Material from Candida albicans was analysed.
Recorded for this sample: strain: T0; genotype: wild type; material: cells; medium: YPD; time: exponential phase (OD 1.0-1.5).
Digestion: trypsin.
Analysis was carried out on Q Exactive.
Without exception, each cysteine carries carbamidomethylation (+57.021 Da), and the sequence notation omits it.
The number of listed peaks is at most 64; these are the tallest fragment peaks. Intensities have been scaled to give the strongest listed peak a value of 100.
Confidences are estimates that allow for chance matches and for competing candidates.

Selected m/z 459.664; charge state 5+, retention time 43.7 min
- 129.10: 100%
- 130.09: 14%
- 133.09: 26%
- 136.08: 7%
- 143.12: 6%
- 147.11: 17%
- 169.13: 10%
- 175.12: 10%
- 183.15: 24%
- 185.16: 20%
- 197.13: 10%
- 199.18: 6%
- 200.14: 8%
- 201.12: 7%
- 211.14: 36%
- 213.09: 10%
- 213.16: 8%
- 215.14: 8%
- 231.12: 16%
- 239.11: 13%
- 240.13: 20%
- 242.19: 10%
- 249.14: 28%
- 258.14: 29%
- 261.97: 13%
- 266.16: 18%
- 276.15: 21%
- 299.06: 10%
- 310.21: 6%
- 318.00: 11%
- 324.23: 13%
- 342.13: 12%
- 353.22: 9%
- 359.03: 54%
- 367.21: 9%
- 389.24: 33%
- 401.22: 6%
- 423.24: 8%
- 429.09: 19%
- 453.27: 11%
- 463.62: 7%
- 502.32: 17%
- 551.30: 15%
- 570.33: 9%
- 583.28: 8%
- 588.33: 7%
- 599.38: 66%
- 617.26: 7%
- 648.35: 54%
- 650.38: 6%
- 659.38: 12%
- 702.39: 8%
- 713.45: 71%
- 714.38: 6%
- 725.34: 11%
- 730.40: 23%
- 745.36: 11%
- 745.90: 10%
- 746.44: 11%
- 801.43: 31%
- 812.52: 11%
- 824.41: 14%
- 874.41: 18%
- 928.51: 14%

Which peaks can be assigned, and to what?
| m/z | ion |
|---|---|
| 147.11 | y1 +K |
| 276.15 | y2 +E |
| 389.24 | y3 +I |
| 502.32 | y4 +L |
| 599.38 | y5 +P |
| 745.90 | y12²⁺ |
| 266.16 | b2 +KH |
| 367.21 | b3 +T |
| 129.10 | y1-H2O |
| 130.09 | y1-NH3 |
| 258.14 | y2-H2O |
| 801.43 | y13-NH3²⁺ |
| 249.14 | b2-NH3 |
| 310.21 | int. PVL |
| 324.23 | int. PLI |
| 342.13 | int. PDE |
| 453.27 | int. PLIE |

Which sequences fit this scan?
- KHTPVLKPDEFQKFPLIEK (99%)

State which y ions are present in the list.
y1, y2, y3, y4, y5 and y12.

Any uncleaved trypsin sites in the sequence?
Number missed: 2, directly after K1 and K13.

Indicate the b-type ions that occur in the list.
b2 and b3.

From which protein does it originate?
NADH-cytochrome b5 reductase 1 (CBR1, Q59P03), residues 43 to 61.